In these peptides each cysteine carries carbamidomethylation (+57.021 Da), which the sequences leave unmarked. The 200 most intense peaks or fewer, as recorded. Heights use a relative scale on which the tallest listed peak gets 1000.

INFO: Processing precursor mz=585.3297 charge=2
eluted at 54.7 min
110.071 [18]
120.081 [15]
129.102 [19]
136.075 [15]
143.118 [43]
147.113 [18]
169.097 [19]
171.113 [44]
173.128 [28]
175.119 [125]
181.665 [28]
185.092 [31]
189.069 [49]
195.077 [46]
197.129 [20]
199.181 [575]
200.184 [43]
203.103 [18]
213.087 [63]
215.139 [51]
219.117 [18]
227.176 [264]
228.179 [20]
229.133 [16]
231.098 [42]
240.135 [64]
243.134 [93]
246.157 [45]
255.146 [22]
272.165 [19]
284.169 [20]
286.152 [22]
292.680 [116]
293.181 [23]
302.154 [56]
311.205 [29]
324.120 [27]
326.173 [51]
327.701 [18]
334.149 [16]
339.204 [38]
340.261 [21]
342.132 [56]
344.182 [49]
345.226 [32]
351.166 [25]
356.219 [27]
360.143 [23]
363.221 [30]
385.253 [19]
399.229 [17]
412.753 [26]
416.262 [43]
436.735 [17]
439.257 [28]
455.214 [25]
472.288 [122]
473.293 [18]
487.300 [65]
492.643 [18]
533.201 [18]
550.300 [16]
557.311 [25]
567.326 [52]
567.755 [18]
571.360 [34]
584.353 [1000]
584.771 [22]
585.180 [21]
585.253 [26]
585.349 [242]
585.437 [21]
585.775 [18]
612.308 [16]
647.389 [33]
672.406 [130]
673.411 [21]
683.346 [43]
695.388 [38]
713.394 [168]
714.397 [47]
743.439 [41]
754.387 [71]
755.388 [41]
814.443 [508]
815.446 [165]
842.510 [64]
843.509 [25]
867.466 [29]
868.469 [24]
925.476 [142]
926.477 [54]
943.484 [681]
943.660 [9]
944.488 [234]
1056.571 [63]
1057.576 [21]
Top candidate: LLETEPAAVAR
Conf.: 0.99
Competing matches: none in contention
Modified residues: none
Chemical formula: C51H88N14O17
Theoretical neutral mass: 1168.6452 Da
Share of listed intensity explained: 60%
Backbone bonds with an ion: 10 of 10
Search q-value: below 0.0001
Protein match: Bifunctional glutamine synthetase adenylyltransferase/adenylyl-removing enzyme (glnE, P9WN27)
Species: Mycobacterium tuberculosis
Observed mass: 1168.645 Da
Residues whose order the peaks leave open: none
Peak assignments: [(943.484, "y9"), (199.181, "a2"), (814.443, "y8"), (227.176, "b2"), (944.488, "y9 isotope"), (713.394, "y7"), (815.446, "y8 isotope"), (925.476, "y9-H2O"), (175.119, "y1"), (292.680, "y6²⁺"), (243.134, "int. LE"), (487.300, "y5"), (240.135, "int. PAA"), (213.087, "int. ET-H2O"), (1056.571, "y10"), (342.132, "int. ETE-H2O"), (926.477, "y9-H2O isotope"), (567.326, "y6-NH3"), (326.173, "int. LET-H2O"), (215.139, "int. LE-CO"), (344.182, "int. LET"), (714.397, "y7 isotope"), (246.157, "y2"), (171.113, "int. AV"), (200.184, "a2 isotope"), (143.118, "int. AV-CO"), (416.262, "y4"), (231.098, "int. ET"), (695.388, "y7-H2O"), (339.204, "int. PAAV"), (345.226, "y3"), (439.257, "b4-H2O"), (356.219, "b3"), (293.181, "y6²⁺ isotope"), (360.143, "int. ETE"), (1057.576, "y10 isotope"), (228.179, "b2 isotope"), (284.169, "y6-NH3²⁺"), (169.097, "int. PA"), (203.103, "int. ET-CO"), (229.133, "y2-NH3")]

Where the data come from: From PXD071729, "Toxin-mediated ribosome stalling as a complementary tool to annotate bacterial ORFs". organism=Mycobacterium tuberculosis H37Rv. For digestion, trypsin was used. Tandem mass spectra were obtained on Orbitrap Eclipse.